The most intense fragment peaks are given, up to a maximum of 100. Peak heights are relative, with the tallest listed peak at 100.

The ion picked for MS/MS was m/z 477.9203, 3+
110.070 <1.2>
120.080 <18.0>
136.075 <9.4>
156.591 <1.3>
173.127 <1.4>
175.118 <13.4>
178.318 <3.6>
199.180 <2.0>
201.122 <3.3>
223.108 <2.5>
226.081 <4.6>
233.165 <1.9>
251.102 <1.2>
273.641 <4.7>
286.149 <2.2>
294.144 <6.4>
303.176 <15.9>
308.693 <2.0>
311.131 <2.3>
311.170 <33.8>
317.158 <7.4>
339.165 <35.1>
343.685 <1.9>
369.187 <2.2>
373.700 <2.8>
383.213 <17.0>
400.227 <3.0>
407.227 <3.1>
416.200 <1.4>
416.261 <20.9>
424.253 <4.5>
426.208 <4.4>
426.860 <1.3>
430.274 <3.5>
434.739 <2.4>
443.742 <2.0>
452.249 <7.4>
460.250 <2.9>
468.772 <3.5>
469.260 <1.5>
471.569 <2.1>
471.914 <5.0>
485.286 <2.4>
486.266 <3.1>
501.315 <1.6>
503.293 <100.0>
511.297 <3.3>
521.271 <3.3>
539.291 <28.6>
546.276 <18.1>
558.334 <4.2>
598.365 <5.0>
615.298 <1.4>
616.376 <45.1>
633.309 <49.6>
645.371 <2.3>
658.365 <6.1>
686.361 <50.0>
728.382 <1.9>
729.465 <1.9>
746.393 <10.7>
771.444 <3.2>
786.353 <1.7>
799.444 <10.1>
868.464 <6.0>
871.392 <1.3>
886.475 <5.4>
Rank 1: RPDGLFLSYAHR, probability 0.99
Formula: C65H98N20O17
Calculated monoisotopic mass: 1430.7419 Da
Mass error: -2.0 ppm
Explained intensity: 47%
Bonds covered: 9 of 11
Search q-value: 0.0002
Ions assigned: 686.361 b(6) | 633.309 y(5) | 539.291 b(5) | 546.276 y(4) | 120.080 imm F | 383.213 y(3) | 175.118 y(1) | 746.393 y(6) | 799.444 b(7) | 136.075 imm Y | 317.158 y(5)(2+) | 658.365 a(6) | 868.464 b(8)-H2O | 886.475 b(8) | 471.914 prec-H2O(3+) | 273.641 y(4)(2+) | 426.208 b(4) | 201.122 int. LS | 511.297 a(5) | 771.444 a(7) | 400.227 b(7)(2+) | 373.700 y(6)(2+) | 223.108 int. SY-CO | 434.739 b(8)-H2O(2+) | 369.187 b(3) | 443.742 b(8)(2+) | 343.685 b(6)(2+) | 728.382 y(6)-H2O | 173.127 int. LS-CO | 615.298 y(5)-H2O | 156.591 y(2)(2+) | 251.102 int. SY | 110.070 imm H

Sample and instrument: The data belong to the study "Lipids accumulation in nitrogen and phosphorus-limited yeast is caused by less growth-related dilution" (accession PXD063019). Species in the dataset: Yarrowia lipolytica and Rhodotorula toruloides. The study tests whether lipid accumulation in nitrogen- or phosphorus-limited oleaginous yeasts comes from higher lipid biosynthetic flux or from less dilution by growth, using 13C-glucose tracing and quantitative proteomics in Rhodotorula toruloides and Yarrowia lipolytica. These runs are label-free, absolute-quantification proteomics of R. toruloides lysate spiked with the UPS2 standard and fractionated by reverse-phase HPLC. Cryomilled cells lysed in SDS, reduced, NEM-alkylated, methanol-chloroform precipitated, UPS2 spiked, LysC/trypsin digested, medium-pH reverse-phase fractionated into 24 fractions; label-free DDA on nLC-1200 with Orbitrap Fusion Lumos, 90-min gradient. Sample conditions: strain: IFO0880; material: cells; method: label-free data-dependent acquisition, Orbitrap Fusion Lumos. The protein sample was treated with trypsin for digestion. Fragmentation mode: HCD.